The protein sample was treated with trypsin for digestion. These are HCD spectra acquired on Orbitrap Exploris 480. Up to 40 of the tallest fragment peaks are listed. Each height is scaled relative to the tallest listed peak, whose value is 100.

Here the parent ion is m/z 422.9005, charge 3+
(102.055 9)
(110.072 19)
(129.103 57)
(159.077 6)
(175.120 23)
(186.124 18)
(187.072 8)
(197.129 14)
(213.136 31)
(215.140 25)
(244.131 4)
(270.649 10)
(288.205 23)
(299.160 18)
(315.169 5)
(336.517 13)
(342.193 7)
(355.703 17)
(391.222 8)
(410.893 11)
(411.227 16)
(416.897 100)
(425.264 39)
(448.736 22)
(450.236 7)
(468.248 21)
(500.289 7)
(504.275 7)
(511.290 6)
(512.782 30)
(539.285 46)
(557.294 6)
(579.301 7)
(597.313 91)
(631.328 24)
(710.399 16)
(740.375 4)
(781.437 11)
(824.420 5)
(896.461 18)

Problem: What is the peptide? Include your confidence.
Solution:
  ELKDALGDHIR (99%)

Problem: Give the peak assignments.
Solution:
102.055: a1
110.072: immonium H
159.077: int DA-CO
175.120: y1
187.072: int DA
213.136: y3^2
215.140: a2
244.131: int KD
270.649: y4^2
288.205: y2
299.160: y5^2
315.169: int KDA
342.193: y9^3
355.703: y6^2
391.222: y7^2
416.897: parent-H2O^3
425.264: y3
448.736: y8^2
468.248: b4-H2O
504.275: y9-NH3^2
512.782: y9^2
539.285: b5-H2O
557.294: b5
579.301: y5-H2O
597.313: y5
710.399: y6
781.437: y7
824.420: b8-H2O
896.461: y8